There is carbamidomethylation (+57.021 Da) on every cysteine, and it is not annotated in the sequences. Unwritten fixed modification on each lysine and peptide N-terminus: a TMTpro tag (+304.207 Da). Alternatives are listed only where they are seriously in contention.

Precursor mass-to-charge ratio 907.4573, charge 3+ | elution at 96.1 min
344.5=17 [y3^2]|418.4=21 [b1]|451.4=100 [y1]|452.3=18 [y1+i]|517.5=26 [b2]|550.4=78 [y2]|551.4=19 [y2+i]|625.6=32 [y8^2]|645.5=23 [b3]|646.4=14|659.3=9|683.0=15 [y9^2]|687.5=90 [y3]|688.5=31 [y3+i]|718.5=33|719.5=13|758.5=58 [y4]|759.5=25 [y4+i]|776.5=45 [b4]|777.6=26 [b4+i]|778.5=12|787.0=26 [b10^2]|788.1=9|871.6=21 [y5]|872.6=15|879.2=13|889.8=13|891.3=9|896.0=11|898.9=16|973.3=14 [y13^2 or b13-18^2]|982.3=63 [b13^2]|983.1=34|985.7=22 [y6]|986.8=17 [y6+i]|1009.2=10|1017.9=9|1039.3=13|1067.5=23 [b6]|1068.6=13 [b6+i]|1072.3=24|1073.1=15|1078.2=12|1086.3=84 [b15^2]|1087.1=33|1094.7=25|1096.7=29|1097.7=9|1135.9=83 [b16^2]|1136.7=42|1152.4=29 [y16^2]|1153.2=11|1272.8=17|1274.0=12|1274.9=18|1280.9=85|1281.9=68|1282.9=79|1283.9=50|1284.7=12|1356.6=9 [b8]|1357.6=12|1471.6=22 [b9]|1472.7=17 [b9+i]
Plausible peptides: {"LVQMMCCEDTYNLAHVK": 0.99}
Formula: C104[13C]14H192N26[15N]4O34S4; Monoisotopic mass: 2719.3451 Da; Matched intensity: 58%; Backbone bonds with an ion: 14 of 16; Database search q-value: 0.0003; Source protein: Serpin family B member 9 (Serpinb9, A0A8I6A0T8); Location: 216-232; Neutral mass: 2719.350 Da; Stretches of unproven order: M5-C6, C7-E8

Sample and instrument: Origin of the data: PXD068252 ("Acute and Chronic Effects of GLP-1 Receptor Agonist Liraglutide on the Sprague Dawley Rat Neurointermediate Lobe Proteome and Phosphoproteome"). The sample was sourced from Rattus norvegicus. Sample conditions: material: neurointermediate lobe of pituitary; strain: Sprague Dawley; fraction: 12. The peptides come from proteins digested with trypsin. Instrument: Orbitrap Fusion Lumos (fragmentation by CID). MS2 resolution: low (0.5 m/z tolerance).